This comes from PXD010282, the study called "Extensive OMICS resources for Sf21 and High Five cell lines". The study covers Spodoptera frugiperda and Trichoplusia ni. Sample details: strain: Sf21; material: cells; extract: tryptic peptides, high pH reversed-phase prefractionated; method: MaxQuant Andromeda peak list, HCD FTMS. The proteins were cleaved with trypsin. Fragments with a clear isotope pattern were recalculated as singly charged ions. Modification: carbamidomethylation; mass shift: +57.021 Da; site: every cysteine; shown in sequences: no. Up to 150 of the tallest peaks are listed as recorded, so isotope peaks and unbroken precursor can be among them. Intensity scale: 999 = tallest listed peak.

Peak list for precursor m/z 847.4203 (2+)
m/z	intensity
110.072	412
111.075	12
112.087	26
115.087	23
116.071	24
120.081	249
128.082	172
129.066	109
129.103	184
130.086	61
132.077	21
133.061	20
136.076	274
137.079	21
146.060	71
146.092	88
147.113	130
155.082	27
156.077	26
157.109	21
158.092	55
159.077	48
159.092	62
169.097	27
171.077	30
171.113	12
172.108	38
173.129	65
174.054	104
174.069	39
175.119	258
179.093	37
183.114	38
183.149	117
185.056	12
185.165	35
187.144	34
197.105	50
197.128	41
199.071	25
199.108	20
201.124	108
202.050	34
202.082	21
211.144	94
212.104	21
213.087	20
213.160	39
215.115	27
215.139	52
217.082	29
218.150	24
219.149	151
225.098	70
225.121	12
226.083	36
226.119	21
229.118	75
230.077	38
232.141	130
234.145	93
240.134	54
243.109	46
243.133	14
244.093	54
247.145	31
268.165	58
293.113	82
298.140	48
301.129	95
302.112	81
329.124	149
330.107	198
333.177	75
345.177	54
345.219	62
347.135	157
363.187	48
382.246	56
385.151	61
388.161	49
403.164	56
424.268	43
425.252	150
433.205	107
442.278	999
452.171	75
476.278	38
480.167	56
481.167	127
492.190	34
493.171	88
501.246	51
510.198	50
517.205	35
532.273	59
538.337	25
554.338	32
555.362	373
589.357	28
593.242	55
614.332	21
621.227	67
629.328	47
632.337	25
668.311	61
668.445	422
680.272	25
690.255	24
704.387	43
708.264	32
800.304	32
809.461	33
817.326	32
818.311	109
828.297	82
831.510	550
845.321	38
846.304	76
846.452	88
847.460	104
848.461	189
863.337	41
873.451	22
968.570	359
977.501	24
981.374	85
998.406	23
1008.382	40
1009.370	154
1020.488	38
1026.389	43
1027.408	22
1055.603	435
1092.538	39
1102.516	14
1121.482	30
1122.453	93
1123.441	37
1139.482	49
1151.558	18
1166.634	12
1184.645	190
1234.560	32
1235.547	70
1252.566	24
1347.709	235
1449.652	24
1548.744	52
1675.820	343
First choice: QW[+31.9898]YESHYLLPLGR
Conf.: probable, 90%
Modified residues: dioxidation on W2
Chemical formula: C79H112N20O22
Mass error: +0.0 ppm
Matched intensity: 57%
Backbone bonds with an ion: 10 of 12
Order not fixed by the main ion series: Q1-W2, P10-L11
Explained peaks: 110.072 (Imm-H); 111.075 (Imm-H 13C); 112.087 (Imm-R-NH3); 136.076 (Imm-Y); 137.079 (Imm-Y 13C); 157.109 (y1-H2O+); 158.092 (y1-NH3+); 159.092 (Imm-W); 171.113 (internal-LG); 175.119 (y1+); 183.149 (internal-LP-CO); 197.105 (internal-SH-CO); 199.071 (internal-ES-H2O); 211.144 (internal-LP); 215.115 (y2-NH3+); 217.082 (internal-ES); 225.098 (internal-SH); 232.141 (y2+); 268.165 (internal-PLG); 293.113 (internal-YE); 301.129 (internal-HY); 329.124 (b2-H2O+); 330.107 (b2-NH3+); 347.135 (b2+); 388.161 (internal-SHY); 424.268 (y4-H2O+); 425.252 (y4-NH3+); 442.278 (y4+); 476.278 (y8-NH3++); 492.190 (b3-H2O+); 493.171 (b3-NH3+); 501.246 (internal-SHYL); 510.198 (b3+); 517.205 (internal-YESH); 538.337 (y5-NH3+); 555.362 (y5+); 621.227 (b4-H2O+); 668.445 (y6+); 708.264 (b5-H2O+); 831.510 (y7+); 845.321 (b6-H2O+); 863.337 (b6+); 968.570 (y8+); 998.406 (a7+); 1008.382 (b7-H2O+); 1009.370 (b7-NH3+); 1026.389 (b7+); 1055.603 (y9+); 1122.453 (b8-NH3+); 1139.482 (b8+); 1166.634 (y10-H2O+); 1184.645 (y10+); 1234.560 (b9-H2O+); 1235.547 (b9-NH3+); 1252.566 (b9+); 1347.709 (y11+); 1548.744 (y12-NH3+)